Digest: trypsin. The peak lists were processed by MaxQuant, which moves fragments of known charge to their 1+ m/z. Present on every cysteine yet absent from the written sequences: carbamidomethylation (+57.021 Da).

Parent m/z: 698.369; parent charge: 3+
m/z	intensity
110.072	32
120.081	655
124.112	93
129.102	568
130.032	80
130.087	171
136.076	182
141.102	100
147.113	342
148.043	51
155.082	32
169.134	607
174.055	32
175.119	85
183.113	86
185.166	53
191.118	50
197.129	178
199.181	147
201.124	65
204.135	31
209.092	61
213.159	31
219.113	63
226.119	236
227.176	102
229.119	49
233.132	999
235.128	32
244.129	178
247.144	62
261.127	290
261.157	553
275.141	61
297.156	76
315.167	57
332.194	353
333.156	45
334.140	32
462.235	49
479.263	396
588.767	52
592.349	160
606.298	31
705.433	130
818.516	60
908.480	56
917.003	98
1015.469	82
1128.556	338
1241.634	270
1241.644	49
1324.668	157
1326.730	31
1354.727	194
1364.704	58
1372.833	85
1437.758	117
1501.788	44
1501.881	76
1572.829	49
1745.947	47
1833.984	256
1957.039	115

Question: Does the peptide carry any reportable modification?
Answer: Yes, namely oxidation on M1.

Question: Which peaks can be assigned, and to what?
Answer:
mz,ion
147.113,y1 +K
261.157,y2 +N
332.194,y3 +A
479.263,y4 +F
592.349,y5 +I
705.433,y6 +L
818.516,y7 +L
1372.833,y12
1501.881,y13 +E
1745.947,y15 +ED
917.003,y16 2+ +S
261.127,b2 +M(ox)L
588.767,b10 2+
129.102,y1-H2O
130.087,y1-NH3
244.129,y2-NH3
315.167,y3-NH3
462.235,y4-NH3
197.129,b2-CH4SO
1437.758,b13-CH4SO
233.132,a2
183.113,internal-LS-H2O
185.166,internal-VL-CO
191.118,internal-FA-CO
199.181,internal-LL-CO
201.124,internal-LS
213.159,internal-VL
219.113,internal-FA
227.176,internal-LL
333.156,internal-FAN
120.081,imm F

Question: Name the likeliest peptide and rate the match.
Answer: M(ox)LSEDELRDAVLLIFANK (99%)

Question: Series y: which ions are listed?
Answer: y1, y2, y3, y4, y5, y6, y7, y12, y13, y15 and y16.

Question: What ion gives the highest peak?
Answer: The peak at m/z 233.132 is the ion a2, which here means the first 2 residues (ML), charge 1+, minus CO.

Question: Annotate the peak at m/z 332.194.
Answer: The peak at m/z 332.194 comes from y3, that is, the last 3 residues (ANK), charge 1+.

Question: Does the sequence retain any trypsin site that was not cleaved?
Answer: 1 in total, after R8.